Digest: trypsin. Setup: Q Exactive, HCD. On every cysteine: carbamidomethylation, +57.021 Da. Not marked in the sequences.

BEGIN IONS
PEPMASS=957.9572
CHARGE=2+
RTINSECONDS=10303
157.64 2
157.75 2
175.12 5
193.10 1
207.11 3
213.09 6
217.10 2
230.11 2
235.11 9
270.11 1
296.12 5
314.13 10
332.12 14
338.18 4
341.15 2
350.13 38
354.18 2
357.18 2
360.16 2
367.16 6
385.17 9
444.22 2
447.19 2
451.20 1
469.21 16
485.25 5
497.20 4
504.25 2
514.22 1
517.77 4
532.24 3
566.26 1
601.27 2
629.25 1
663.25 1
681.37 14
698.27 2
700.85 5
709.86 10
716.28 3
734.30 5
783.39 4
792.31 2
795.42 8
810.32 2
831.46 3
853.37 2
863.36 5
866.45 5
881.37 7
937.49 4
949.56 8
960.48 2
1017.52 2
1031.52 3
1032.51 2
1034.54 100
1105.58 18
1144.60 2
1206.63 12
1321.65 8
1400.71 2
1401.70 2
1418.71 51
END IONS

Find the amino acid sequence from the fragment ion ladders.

The precursor sits at m/z 957.9572 with charge 2+, so the neutral mass is 1913.900 Da.

y ladder, starting at 19.018 for water plus a proton, read from the C-terminus:
y1 175.12: +156.10 = R
y2 338.18: +163.06 = Y
y3 485.25: +147.07 = F
y5 681.37: +196.12 = a gap that fits P + V (order open)
y6 795.42: +114.05 = N
y7 866.45: +71.03 = A
y8 937.49: +71.04 = A
y9 1034.54: +97.05 = P
y10 1105.58: +71.04 = A
y11 1206.63: +101.05 = T
y12 1321.65: +115.02 = D
y13 1418.71: +97.06 = P
End of the y ladder to MH+: 496.20 = residues left unassigned

b ions: N-terminus first, starting mass one proton (1.007):
b2 235.11: +234.10 = a gap that fits A + Y, or F + S, or H + P (order open)
b3 350.13: +115.02 = D
b4 497.20: +147.07 = F
b(n) 881.37: +384.17 = residues left unassigned

Together the steps give <gap 234.10>DFPDTAPAAN<gap 196.12>FYR, with each open stretch written as its mass.

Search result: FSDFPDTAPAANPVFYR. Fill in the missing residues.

- FS: calculated 234.100, observed 234.10
- PV: calculated 196.121, observed 196.12
Peptide mass: 1913.895 Da (calculated).

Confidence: 99%
Annotated peaks:
175.12  y1
207.11  a2
213.09  internal PD
217.10  b2-H2O
235.11  b2
296.12  internal PDT-H2O
314.13  internal PDT
332.12  b3-H2O
338.18  y2
350.13  b3
354.18  internal PAAN
360.16  internal DFP
385.17  internal PDTA
447.19  internal SDFP
469.21  a4
485.25  y3
497.20  b4
517.77  y9^2+
681.37  y5
700.85  y13-H2O^2+
709.86  y13^2+
783.39  y14^2+
795.42  y6
853.37  a8
863.36  b8-H2O
866.45  y7
881.37  b8
937.49  y8
1017.52  y9-NH3
1034.54  y9
1105.58  y10
1206.63  y11
1321.65  y12
1400.71  y13-H2O
1401.70  y13-H2O isotope
1418.71  y13